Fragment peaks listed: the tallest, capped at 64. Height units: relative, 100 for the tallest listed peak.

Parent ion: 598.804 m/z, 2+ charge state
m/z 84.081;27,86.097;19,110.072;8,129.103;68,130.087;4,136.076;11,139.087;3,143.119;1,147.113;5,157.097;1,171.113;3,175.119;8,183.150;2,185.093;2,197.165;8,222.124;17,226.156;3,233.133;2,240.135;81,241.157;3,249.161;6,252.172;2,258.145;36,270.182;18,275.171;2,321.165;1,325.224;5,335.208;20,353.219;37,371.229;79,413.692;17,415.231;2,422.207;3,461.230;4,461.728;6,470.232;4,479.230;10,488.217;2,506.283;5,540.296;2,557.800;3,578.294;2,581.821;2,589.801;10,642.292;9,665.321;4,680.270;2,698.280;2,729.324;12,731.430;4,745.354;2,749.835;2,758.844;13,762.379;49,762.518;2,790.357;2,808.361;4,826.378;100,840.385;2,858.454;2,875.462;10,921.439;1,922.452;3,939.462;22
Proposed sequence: EKLPSYGM[Oxidation]QK
Confidence: 99%
Other possibilities: none
Modified residues: oxidation on M8
Formula: C52H85N13O17S
Calculated monoisotopic mass: 1195.5907 Da
Intensity explained: 79%
Bonds covered: 8 of 9
Protein match: ATP-dependent DNA/RNA helicase DHX36 (DHX36, Q9H2U1)
Protein positions: 205-214
Organism: Homo sapiens
Neutral mass: 1195.593 Da
Fragment ions:
m/z 84.081;27 <imm(K-NH3)>,86.097;19 <imm(L/I)>,110.072;8 <none>,129.103;68 <y1-H2O+>,130.087;4 <y1-NH3+>,136.076;11 <imm(Y)>,139.087;3 <none>,143.119;1 <none>,147.113;5 <y1+>,157.097;1 <int(PS-CO)>,171.113;3 <none>,175.119;8 <none>,183.150;2 <none>,185.093;2 <int(PS)>,197.165;8 <none>,222.124;17 <none>,226.156;3 <none>,233.133;2 <none>,240.135;81 <b2-H2O+>,241.157;3 <none>,249.161;6 <none>,252.172;2 <none>,258.145;36 <b2+>,270.182;18 <none>,275.171;2 <y2+>,321.165;1 <none>,325.224;5 <none>,335.208;20 <none>,353.219;37 <b3-H2O+>,371.229;79 <b3+>,413.692;17 <y7++>,415.231;2 <y4-CH4SO+>,422.207;3 <y3+>,461.230;4 <y8-H2O++>,461.728;6 <none>,470.232;4 <y8++>,479.230;10 <y4+>,488.217;2 <none>,506.283;5 <none>,540.296;2 <none>,557.800;3 <none>,578.294;2 <y5-CH4SO+>,581.821;2 <none>,589.801;10 <parent-H2O++>,642.292;9 <y5+>,665.321;4 <none>,680.270;2 <int(PSYGM[Oxidation]Q)>,698.280;2 <none>,729.324;12 <y6+>,731.430;4 <none>,745.354;2 <none>,749.835;2 <none>,758.844;13 <none>,762.379;49 <y7-CH4SO+>,762.518;2 <none>,790.357;2 <none>,808.361;4 <y7-H2O+>,826.378;100 <y7+>,840.385;2 <none>,858.454;2 <none>,875.462;10 <y8-CH4SO+>,921.439;1 <none>,922.452;3 <none>,939.462;22 <y8+>

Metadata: Sample: Homo sapiens. Recorded for this sample: treatment: SP1 motif DNA; method: label-free. The peptides come from proteins digested with trypsin. Fragmentation by HCD.